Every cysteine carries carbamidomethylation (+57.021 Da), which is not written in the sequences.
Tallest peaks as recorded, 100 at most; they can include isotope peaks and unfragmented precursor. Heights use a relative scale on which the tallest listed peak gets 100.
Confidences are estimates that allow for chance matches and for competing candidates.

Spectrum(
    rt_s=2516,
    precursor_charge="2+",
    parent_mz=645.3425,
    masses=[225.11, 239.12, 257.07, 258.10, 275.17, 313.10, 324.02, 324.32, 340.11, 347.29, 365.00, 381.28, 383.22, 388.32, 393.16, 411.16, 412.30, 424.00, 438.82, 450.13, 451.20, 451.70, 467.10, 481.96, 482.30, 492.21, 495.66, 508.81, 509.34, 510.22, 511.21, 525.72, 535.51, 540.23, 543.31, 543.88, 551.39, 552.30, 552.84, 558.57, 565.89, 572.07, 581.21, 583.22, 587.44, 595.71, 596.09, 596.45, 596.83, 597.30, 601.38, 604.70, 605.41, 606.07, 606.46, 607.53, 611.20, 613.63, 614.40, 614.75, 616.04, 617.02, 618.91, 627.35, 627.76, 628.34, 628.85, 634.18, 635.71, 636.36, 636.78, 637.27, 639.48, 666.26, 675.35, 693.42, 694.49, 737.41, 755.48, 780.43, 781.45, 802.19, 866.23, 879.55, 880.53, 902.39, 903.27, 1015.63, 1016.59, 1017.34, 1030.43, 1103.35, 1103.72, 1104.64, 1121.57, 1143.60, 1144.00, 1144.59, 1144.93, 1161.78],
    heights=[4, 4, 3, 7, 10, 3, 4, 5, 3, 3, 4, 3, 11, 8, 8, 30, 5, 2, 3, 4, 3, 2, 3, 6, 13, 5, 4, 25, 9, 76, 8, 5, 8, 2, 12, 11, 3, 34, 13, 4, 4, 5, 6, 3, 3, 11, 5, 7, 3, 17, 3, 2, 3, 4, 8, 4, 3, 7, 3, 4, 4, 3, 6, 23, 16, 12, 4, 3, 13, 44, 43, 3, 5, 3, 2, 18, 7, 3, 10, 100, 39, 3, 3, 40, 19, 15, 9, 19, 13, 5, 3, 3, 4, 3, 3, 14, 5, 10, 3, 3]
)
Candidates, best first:
- VSSHVSSAFLQK	99%
Calculated mass: 1288.6776 Da | Measured neutral mass: 1288.670 Da | Order not shown by the fragments: V1-S2
Assigned peaks: 275.17 [y2], 383.22 [a4], 388.32 [y3], 393.16 [b4-H2O], 411.16 [b4], 412.30 [b4 13C], 482.30 [a5], 492.21 [b5-H2O], 510.22 [b5], 511.21 [b5 13C], 543.31 [y10-H2O++], 552.30 [y10++], 597.30 [b6], 606.46 [y5], 607.53 [y5 13C], 636.36 [precursor-H2O++], 666.26 [b7-H2O], 675.35 [y6-H2O], 693.42 [y6], 694.49 [y6 13C], 737.41 [b8-H2O], 755.48 [b8], 780.43 [y7], 781.45 [y7 13C], 879.55 [y8], 880.53 [y8 13C], 902.39 [b9], 903.27 [b9 13C], 1015.63 [b10], 1016.59 [y9], 1143.60 [b11]

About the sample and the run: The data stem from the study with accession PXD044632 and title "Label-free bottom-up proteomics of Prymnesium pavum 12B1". Derived from Prymnesium parvum. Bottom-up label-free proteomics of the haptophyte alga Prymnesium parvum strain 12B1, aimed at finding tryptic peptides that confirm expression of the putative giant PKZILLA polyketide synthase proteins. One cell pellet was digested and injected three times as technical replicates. Proteolytic enzyme: trypsin. The measurements used Orbitrap Fusion as the mass spectrometer and CID for fragmentation. Fragment tolerance: 0.5 m/z.